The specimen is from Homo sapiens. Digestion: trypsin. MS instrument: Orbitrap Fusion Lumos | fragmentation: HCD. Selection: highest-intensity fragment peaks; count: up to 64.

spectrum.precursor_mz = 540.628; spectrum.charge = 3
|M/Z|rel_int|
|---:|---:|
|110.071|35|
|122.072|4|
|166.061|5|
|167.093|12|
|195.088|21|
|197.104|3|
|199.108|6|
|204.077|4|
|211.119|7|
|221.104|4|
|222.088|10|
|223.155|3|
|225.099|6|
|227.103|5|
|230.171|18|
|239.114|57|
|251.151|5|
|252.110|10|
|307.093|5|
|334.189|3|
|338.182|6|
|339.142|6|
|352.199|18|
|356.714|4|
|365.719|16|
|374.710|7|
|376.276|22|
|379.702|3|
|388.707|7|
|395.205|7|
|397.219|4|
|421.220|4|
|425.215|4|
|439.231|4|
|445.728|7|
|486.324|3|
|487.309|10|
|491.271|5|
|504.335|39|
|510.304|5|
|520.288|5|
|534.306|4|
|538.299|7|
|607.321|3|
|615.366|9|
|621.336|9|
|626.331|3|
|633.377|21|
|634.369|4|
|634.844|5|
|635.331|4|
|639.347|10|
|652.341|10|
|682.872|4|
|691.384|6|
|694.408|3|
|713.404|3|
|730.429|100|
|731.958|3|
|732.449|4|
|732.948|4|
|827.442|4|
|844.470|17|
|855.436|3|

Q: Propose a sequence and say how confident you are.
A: THLSLSHNPEQK[TMT6plex] 99%

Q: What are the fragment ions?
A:
- y1+, 376.276
- y2+, 504.335
- y3+, 633.377
- y4+, 730.429
- y4++, 365.719
- y5+, 844.470
- y6++, 491.271
- y9++, 634.844
- y10++, 691.384
- b2+, 239.114
- b3+, 352.199
- b4+, 439.231
- b6+, 639.347
- b7++, 388.707
- b8++, 445.728
- y2-H2O+, 486.324
- y2-NH3+, 487.309
- y3-H2O+, 615.366
- y4-NH3+, 713.404
- y4-H2O++, 356.714
- y5-NH3+, 827.442
- y9-NH3++, 626.331
- y10-NH3++, 682.872
- b2-H2O+, 221.104
- b3-H2O+, 334.189
- b4-H2O+, 421.220
- b5-H2O+, 534.306
- b6-H2O+, 621.336
- b7-H2O++, 379.702
- a2+, 211.119
- int(SH-CO), 197.104
- int(PE-CO), 199.108
- int(HL-CO), 223.155
- int(SH), 225.099
- int(PE), 227.103
- int(HL), 251.151
- int(HN), 252.110
- int(HLS), 338.182
- int(SHN), 339.142
- int(SLSH), 425.215
- imm(H), 110.071
- whole tag, 230.171

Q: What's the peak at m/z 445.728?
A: m/z 445.728 is assigned as b8++, that is, the first 8 residues (THLSLSHN), charge 2+.

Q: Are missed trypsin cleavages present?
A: No missed sites.

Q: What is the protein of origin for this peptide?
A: C-1-tetrahydrofolate synthase, cytoplasmic (MTHFD1, P11586), residues 867 to 878.

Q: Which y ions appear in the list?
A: y1, y2, y3, y4, y5, y6, y9 and y10.